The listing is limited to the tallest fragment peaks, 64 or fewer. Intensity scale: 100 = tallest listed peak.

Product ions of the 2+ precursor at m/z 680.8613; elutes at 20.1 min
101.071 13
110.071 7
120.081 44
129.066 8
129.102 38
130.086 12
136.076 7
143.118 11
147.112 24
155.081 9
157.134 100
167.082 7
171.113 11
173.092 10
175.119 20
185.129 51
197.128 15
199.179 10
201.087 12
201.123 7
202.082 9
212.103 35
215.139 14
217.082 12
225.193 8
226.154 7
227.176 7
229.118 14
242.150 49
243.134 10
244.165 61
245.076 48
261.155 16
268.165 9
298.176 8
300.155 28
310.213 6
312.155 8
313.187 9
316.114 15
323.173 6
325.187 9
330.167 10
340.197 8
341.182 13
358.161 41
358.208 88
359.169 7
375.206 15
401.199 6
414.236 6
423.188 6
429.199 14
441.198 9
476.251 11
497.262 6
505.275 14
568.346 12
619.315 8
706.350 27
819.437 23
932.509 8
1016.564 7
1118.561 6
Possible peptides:
* ALDELLSNFPNK	very high, 99%
Formula: C61H97N15O20
Precursor mass error: +3.4 ppm
Share of listed intensity explained: 63%
Backbone bonds with an ion: 10 of 11
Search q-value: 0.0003
Measured neutral mass: 1359.708 Da
Order not fixed by the main ion series: A1-L2
Peak identities: y(1) = 147.112 | y(2) = 261.155 | y(3) = 358.208 | y(4) = 505.275 | y(5) = 619.315 | y(6) = 706.350 | y(7) = 819.437 | y(8) = 932.509 | b(2) = 185.129 | b(3) = 300.155 | b(4) = 429.199 | y(1)-H2O = 129.102 | y(1)-NH3 = 130.086 | y(3)-H2O = 340.197 | y(3)-NH3 = 341.182 | a(2) = 157.134 | internal LL-CO = 199.179 | internal LS = 201.123 | internal SN = 202.082 | internal PN = 212.103 | internal EL-CO = 215.139 | internal DE-CO = 217.082 | internal LL = 227.176 | internal LD = 229.118 | internal EL = 243.134 | internal DE = 245.076 | internal LDE = 358.161 | internal NFP = 359.169 | immonium F = 120.081

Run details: The proteins had been digested by trypsin. Spectra from Q Exactive, fragmentation method HCD.